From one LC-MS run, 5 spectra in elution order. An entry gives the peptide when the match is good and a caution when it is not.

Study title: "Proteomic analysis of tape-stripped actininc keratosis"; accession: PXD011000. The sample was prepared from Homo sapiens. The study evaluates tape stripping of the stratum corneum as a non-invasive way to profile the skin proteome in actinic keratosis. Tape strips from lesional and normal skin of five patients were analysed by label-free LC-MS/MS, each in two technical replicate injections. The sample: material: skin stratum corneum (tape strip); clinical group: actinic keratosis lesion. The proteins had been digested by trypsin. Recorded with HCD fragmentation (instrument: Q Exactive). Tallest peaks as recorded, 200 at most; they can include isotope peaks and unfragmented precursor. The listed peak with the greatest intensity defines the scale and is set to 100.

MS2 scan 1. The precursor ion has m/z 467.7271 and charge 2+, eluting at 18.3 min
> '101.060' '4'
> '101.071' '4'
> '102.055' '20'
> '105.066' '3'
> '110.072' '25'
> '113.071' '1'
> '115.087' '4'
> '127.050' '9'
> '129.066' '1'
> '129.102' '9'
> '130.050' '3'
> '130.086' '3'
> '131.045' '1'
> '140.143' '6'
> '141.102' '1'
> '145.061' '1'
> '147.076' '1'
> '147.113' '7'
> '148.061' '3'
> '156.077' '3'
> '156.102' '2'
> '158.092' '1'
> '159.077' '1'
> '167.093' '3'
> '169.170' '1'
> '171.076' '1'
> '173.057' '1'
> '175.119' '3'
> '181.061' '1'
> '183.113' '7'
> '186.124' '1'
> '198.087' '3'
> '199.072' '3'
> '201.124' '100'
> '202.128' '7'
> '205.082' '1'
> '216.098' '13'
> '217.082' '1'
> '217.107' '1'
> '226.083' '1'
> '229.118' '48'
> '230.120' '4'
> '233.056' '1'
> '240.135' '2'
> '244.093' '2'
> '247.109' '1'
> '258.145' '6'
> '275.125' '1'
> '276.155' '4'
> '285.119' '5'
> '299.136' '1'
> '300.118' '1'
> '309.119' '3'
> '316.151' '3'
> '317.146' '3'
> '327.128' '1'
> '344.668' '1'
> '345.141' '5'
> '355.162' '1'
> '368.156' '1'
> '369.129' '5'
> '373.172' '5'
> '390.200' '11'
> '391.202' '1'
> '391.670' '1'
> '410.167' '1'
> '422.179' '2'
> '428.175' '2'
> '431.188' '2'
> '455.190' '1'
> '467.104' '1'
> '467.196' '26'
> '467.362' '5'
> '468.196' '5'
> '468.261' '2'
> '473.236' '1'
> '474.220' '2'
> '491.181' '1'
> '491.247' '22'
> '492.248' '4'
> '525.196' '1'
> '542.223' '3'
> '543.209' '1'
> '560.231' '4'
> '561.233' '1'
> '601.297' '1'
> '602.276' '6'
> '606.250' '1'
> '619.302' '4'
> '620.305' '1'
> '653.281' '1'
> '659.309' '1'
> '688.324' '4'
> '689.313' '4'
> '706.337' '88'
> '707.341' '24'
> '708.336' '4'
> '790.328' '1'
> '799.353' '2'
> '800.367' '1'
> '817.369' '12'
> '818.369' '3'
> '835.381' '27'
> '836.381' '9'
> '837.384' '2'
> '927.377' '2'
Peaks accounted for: 147.11 y1, 276.16 y2, 390.20 y3, 491.25 y4, 619.30 y5, 706.34 y6, 835.38 y7, 229.12 b2, 316.15 b3, 129.10 y1-H2O, 130.09 y1-NH3, 258.15 y2-H2O, 373.17 y3-NH3, 473.24 y4-H2O, 474.22 y4-NH3, 601.30 y5-H2O, 602.28 y5-NH3, 688.32 y6-H2O, 689.31 y6-NH3, 344.67 y6-H2O^2, 817.37 y7-H2O, 201.12 a2, 198.09 int. SQ-H2O, 199.07 int. ES-H2O, 216.10 int. SQ, 217.08 int. ES, 226.08 int. NE-H2O, 244.09 int. NE, 299.14 int. SQT-H2O, 317.15 int. SQT, 327.13 int. ESQ-H2O, 345.14 int. ESQ, 431.19 int. SQTN, 101.07 immonium Q, 102.06 immonium E, 202.13 a2 13C, 230.12 b2 13C, 391.20 y3 13C, 492.25 y4 13C, 620.31 y5 13C, 707.34 y6 13C, 818.37 y7-H2O 13C, 836.38 y7 13C, 837.38 y7 13C2
Suggested sequence: VESQTNEK (99%)
Error: -0.7 ppm
Cleavages seen: 7 of 7

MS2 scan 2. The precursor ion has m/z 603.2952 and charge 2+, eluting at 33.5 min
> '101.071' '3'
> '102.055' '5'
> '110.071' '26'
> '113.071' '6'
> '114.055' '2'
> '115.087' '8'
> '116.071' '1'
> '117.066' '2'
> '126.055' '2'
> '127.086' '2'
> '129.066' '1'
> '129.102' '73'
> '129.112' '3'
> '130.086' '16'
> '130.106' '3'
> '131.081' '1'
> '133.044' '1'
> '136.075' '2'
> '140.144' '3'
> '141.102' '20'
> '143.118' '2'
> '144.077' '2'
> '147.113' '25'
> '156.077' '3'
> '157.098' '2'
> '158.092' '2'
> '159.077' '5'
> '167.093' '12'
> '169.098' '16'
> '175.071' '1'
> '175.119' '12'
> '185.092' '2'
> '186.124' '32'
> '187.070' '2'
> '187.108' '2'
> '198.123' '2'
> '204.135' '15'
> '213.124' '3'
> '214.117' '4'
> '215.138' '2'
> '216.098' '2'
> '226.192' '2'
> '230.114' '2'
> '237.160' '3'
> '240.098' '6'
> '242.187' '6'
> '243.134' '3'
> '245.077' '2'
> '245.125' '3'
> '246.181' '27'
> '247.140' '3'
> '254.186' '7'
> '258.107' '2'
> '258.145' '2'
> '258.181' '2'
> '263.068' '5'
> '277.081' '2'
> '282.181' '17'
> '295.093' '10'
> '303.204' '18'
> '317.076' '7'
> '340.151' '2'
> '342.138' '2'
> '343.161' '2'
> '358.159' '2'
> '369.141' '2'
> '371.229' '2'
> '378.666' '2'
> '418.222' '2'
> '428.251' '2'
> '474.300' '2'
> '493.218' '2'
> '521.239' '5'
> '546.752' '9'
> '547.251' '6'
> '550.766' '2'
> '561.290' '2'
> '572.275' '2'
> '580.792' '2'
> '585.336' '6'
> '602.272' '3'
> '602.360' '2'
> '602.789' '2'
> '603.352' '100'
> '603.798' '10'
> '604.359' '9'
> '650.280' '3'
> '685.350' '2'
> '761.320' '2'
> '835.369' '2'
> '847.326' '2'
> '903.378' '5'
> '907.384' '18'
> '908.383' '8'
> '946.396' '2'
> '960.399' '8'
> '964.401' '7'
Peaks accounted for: 147.11 y1, 246.18 y2, 521.24 y4, 650.28 y5, 964.40 y7, 546.75 y8^2, 242.19 b2, 428.25 b3, 685.35 b5, 960.40 b7, 129.10 y1-H2O, 130.09 y1-NH3, 761.32 y6-NH3, 946.40 y7-H2O, 101.07 immonium Q, 102.06 immonium E, 133.04 immonium C(cam), 130.11 y1-H2O 13C, 547.25 y8^2 13C
Suggested sequence: LKE(cam)QEC(cam)DVK (65%) / something unlisted (35%)

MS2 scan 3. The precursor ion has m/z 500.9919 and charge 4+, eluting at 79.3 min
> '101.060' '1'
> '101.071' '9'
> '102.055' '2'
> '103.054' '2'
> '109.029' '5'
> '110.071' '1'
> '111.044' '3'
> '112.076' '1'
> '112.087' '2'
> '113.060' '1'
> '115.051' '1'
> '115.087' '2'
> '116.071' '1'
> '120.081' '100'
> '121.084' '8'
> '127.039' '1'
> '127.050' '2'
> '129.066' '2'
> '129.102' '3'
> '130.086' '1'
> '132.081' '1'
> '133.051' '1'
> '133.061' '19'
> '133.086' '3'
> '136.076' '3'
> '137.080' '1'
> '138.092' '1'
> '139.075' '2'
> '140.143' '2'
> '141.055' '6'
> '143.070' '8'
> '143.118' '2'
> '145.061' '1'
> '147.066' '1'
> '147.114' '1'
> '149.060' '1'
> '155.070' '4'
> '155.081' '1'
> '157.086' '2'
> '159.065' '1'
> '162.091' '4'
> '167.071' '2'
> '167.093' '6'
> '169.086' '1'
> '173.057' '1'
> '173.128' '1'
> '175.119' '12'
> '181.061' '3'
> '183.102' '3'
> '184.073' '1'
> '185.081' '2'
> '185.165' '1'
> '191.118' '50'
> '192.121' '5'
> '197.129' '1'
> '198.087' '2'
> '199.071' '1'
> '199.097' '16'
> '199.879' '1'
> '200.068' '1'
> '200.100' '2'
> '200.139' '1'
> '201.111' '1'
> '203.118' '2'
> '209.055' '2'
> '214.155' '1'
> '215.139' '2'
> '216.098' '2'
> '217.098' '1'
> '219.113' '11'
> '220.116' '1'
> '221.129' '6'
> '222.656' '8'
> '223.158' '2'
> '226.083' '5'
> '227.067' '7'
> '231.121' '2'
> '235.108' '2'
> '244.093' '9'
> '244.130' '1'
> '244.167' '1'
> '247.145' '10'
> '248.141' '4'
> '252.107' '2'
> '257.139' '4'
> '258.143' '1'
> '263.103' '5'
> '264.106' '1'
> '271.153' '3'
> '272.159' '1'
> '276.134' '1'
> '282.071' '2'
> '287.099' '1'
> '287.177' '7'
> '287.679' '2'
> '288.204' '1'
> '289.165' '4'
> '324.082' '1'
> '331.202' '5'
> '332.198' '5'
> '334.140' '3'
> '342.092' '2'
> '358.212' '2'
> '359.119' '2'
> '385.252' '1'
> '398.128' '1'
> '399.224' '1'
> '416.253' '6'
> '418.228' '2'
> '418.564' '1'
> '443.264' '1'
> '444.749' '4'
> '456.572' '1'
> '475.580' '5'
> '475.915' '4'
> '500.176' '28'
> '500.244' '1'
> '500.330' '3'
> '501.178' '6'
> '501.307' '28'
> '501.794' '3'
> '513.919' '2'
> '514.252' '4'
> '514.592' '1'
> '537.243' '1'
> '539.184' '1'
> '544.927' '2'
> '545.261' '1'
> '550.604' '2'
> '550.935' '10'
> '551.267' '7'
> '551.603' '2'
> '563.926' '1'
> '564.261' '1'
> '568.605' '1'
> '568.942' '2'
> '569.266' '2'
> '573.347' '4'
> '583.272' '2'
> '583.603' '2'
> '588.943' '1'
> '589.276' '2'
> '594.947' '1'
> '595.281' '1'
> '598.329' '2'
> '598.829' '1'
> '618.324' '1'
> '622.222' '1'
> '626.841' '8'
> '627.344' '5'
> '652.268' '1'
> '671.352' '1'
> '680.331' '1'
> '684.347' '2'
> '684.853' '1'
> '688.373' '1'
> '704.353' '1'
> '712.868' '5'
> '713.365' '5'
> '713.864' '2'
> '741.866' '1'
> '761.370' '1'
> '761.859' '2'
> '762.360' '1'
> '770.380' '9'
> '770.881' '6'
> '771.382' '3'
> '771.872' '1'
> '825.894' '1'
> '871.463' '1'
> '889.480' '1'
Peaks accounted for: 175.12 y1, 222.66 y3^2, 573.35 y4, 287.18 y4^2, 688.37 y5, 444.75 y7^2, 598.33 y9^2, 399.22 y9^3, 626.84 y10^2, 418.23 y10^3, 456.57 y11^3, 712.87 y12^2, 475.58 y12^3, 770.38 y13^2, 513.92 y13^3, 594.95 y15^3, 219.11 b2, 334.14 b3, 671.35 y5-NH3, 871.46 y7-NH3, 618.32 y10-NH3^2, 704.35 y12-NH3^2, 761.37 y13-H2O^2, 825.89 y14-NH3^2, 191.12 a2, 145.06 int. DG-CO, 173.06 int. DG, 197.13 int. IT-H2O, 215.14 int. IT, 216.10 int. DQ-CO, 235.11 int. FD-CO, 244.09 int. DQ, 252.11 int. GH(cam), 263.10 int. FD, 359.12 int. DQD, 101.07 immonium Q, 102.06 immonium E, 110.07 immonium H, 112.09 immonium R-NH3, 120.08 immonium F, 121.08 immonium F 13C, 192.12 a2 13C, 220.12 b2 13C, 223.16 y3^2 13C, 264.11 int. FD 13C, 287.68 y4^2 13C, 418.56 y10^3 13C, 475.92 y12^3 13C, 514.25 y13^3 13C, 595.28 y15^3 13C, 598.83 y9^2 13C, 627.34 y10^2 13C, 713.37 y12^2 13C, 713.86 y12^2 13C2, 770.88 y13^2 13C, 771.38 y13^2 13C2
Suggested sequence: AFDQDGDGH(cam)ITVDELRR (70%) / something unlisted (30%)

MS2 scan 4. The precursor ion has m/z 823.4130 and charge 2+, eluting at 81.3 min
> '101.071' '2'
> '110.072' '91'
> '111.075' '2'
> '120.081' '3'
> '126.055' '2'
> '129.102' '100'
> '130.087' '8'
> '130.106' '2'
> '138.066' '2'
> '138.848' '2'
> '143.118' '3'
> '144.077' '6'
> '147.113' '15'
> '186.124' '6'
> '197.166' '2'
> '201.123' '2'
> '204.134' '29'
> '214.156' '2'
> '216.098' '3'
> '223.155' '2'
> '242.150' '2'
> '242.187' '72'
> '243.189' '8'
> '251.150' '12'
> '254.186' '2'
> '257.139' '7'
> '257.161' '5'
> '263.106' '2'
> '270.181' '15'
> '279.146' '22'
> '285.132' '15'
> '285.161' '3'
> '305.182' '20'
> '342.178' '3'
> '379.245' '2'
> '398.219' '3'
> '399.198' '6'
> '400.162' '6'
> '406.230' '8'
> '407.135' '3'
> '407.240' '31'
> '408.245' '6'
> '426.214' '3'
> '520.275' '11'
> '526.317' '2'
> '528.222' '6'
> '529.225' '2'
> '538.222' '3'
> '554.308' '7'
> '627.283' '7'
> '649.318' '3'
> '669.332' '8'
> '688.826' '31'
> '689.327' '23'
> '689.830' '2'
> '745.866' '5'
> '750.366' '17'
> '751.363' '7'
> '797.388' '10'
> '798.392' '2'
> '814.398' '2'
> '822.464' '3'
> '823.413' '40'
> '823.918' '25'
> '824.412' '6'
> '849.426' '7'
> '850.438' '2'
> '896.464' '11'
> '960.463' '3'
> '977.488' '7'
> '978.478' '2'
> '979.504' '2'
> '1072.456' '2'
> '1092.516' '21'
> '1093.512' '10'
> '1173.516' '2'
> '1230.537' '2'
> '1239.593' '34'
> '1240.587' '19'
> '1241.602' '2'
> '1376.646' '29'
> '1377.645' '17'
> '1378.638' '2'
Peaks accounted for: 147.11 y1, 204.13 y2, 305.18 y3, 406.23 y4, 520.28 y5, 649.32 y6, 750.37 y7, 849.43 y8, 977.49 y9, 1092.52 y10, 1239.59 y11, 1376.65 y12, 688.83 y12^2, 270.18 b2, 407.24 b3, 554.31 b4, 669.33 b5, 797.39 b6, 896.46 b7, 130.09 y1-NH3, 186.12 y2-H2O, 960.46 y9-NH3, 979.50 b8-H2O, 129.10 a1, 242.19 a2, 379.25 a3, 526.32 a4, 823.41 p^2, 201.12 int. VT, 216.10 int. NT, 223.16 int. LH-CO, 251.15 int. LH, 398.22 int. LHF, 400.16 int. HFD, 528.22 int. HFDQ, 101.07 immonium Q, 110.07 immonium H, 120.08 immonium F, 111.08 immonium H 13C, 130.11 a1 13C, 243.19 a2 13C, 408.25 b3 13C, 529.23 int. HFDQ 13C, 689.33 y12^2 13C, 689.83 y12^2 13C2, 751.36 y7 13C, 798.39 b6 13C, 823.92 p^2 13C, 1093.51 y10 13C, 1240.59 y11 13C, 1377.65 y12 13C, 1378.64 y12 13C2
Suggested sequence: (cam)-VLHFDQVTENTTGK (70%) / something unlisted (30%)

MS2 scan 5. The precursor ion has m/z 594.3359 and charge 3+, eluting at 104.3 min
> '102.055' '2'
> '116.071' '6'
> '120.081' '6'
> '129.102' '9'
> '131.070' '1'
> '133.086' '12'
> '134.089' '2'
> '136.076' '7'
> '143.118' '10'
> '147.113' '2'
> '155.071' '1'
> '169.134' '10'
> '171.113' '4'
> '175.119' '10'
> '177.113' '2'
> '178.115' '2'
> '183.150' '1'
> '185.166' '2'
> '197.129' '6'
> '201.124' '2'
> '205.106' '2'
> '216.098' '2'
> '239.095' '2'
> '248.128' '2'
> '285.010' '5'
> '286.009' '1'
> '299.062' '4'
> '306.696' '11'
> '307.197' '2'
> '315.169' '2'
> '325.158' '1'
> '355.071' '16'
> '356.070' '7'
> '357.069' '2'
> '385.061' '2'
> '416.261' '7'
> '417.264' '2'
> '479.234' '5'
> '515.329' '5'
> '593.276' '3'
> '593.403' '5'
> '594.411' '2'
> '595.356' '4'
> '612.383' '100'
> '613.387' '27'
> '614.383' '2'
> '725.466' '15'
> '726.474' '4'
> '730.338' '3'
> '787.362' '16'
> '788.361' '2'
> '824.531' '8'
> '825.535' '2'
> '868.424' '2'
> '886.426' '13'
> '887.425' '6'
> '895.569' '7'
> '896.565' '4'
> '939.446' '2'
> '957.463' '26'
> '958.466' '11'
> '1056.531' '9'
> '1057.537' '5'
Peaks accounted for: 175.12 y1, 416.26 y3, 515.33 y4, 612.38 y5, 306.70 y5^2, 725.47 y6, 824.53 y7, 895.57 y8, 315.17 b2, 730.34 b6, 787.36 b7, 886.43 b8, 957.46 b9, 479.23 b9^2, 1056.53 b10, 868.42 b8-H2O, 939.45 b9-H2O, 143.12 int. VA-CO, 169.13 int. PV-CO, 171.11 int. VA, 197.13 int. PV, 307.20 y5^2 13C, 417.26 y3 13C, 613.39 y5 13C, 726.47 y6 13C, 788.36 b7 13C, 825.54 y7 13C, 887.43 b8 13C, 896.57 y8 13C, 958.47 b9 13C, 1057.54 b10 13C
Suggested sequence: KE(cam)QTADGVAVIPVLQR (55%) / (cam)-KEQTADGVAVIPVLQR (10%) / something unlisted (35%)